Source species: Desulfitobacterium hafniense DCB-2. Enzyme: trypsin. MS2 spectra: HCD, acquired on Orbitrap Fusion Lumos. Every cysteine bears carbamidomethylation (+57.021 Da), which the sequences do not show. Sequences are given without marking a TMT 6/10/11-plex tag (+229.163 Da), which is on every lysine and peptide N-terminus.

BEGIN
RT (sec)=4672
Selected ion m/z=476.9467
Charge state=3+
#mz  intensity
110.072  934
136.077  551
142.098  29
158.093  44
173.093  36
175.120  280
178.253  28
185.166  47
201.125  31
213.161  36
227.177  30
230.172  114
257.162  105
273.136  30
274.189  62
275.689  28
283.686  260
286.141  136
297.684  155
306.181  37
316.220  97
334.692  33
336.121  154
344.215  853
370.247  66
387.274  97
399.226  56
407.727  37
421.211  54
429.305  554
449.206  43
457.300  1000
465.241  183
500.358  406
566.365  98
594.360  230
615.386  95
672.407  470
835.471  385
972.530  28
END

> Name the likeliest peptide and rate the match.
1. NIHYGDILVR 0.99

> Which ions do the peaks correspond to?
110.07 → immonium H
136.08 → immonium Y
158.09 → y1-NH3
175.12 → y1
185.17 → int(LV-CO)
213.16 → int(LV)
227.18 → int(IL)
230.17 → whole tag
257.16 → y2-NH3
274.19 → y2
286.14 → int(GDI)
297.68 → b3²⁺
316.22 → a1
336.12 → int(YGD)
344.22 → b1
370.25 → y3-NH3
387.27 → y3
399.23 → int(GDIL)
407.73 → b5²⁺
429.31 → a2
449.21 → int(YGDI)
457.30 → b2
465.24 → b6²⁺
500.36 → y4
566.37 → a3
594.36 → b3
615.39 → y5
672.41 → y6
835.47 → y7
972.53 → y8

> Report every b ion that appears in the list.
b1, b2, b3, b5 and b6.

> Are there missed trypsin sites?
None.

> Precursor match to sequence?
From the calculated m/z, 476.9435, an error of +6.6 ppm follows.

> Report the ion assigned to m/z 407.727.
mz=407.727; ion=b5²⁺; description=the first 5 residues (NIHYG), charge 2+